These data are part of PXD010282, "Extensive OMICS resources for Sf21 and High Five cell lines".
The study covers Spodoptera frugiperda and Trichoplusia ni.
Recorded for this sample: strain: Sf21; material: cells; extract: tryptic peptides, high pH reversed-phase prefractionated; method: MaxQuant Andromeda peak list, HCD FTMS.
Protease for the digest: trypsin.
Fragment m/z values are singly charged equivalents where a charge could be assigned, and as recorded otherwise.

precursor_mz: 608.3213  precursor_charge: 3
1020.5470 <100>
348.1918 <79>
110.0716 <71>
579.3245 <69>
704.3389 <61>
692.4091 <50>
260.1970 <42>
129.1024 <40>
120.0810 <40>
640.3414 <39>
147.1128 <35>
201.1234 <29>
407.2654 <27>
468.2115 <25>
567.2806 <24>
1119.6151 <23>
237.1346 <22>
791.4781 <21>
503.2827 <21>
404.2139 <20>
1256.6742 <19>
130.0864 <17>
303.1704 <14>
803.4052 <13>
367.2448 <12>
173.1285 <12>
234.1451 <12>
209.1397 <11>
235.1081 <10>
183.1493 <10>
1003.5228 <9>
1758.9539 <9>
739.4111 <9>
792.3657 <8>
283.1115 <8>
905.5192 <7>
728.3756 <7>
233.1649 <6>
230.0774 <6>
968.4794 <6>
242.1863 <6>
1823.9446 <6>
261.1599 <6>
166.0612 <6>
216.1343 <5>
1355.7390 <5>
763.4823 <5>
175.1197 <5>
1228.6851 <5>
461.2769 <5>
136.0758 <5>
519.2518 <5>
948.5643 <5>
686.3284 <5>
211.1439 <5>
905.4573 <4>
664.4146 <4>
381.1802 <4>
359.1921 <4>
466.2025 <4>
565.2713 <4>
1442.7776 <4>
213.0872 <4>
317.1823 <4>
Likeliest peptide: PIRPDLVNDVHVSM[Oxidation]SK (very strong)
Formula: C78H131N23O25S; Theoretical neutral mass: 1821.9407 Da; Error: +0.7 ppm; Explained intensity: 70%; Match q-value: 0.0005; Observed mass: 1821.942 Da; Specificity: one end was not made by the enzyme
Explained peaks: 110.07 is imm. H, 129.10 is y1-H2O, 130.09 is y1-NH3, 147.11 is y1, 175.12 is b3-H2O++, 183.15 is a2, 209.14 is internal VH-CO, 211.14 is b2, 213.09 is internal PD, 216.13 is y2-H2O, 230.08 is internal ND, 234.15 is y2, 237.13 is internal VH, 317.18 is y3-CH4SO, 367.24 is b3, 381.18 is y3, 404.21 is y4-CH4SO, 466.20 is internal NDVH, 468.21 is y4, 503.28 is y5-CH4SO, 567.28 is y5, 579.32 is b5, 640.34 is y6-CH4SO, 664.41 is a6, 686.33 is y6-H2O, 692.41 is b6, 704.34 is y6, 739.41 is y7-CH4SO, 763.48 is a7, 791.48 is b7, 803.41 is y7, 905.52 is b8, 968.48 is y9-CH4SO, 1003.52 is b9-NH3, 1020.55 is b9, 1119.62 is b10, 1228.69 is a11, 1256.67 is b11, 1355.74 is b12, 1442.78 is b13